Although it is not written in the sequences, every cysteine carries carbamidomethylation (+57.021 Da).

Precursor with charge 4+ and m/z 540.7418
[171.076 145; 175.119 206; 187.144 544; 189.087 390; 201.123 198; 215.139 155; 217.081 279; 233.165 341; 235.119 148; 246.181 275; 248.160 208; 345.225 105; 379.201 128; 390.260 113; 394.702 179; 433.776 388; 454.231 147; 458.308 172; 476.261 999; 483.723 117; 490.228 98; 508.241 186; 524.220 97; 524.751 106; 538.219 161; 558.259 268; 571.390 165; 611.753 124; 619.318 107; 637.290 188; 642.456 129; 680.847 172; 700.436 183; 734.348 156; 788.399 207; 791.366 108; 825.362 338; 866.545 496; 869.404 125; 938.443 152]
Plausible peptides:
#1 SEEDGKEYHFISTEEMTK - 0.90
Modifications: none
Molecular formula: C92H138N22O36S
Calculated monoisotopic mass: 2158.9365 Da
Error: +0.7 ppm
Matched intensity: 26%
Source protein: 55 kDa erythrocyte membrane protein (Mpp1, P70290)
Residues: 324-341
Annotated peaks: 189.09 is a2, 217.08 is b2, 248.16 is y2, 379.20 is y3, 490.23 is y4-H2O, 508.24 is y4, 538.22 is b9^2+, 611.75 is b10^2+, 637.29 is y5, 825.36 is y7, 938.44 is y8

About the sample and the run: Species sampled: Mus musculus. Proteolysis was carried out with trypsin. Fragmented using HCD.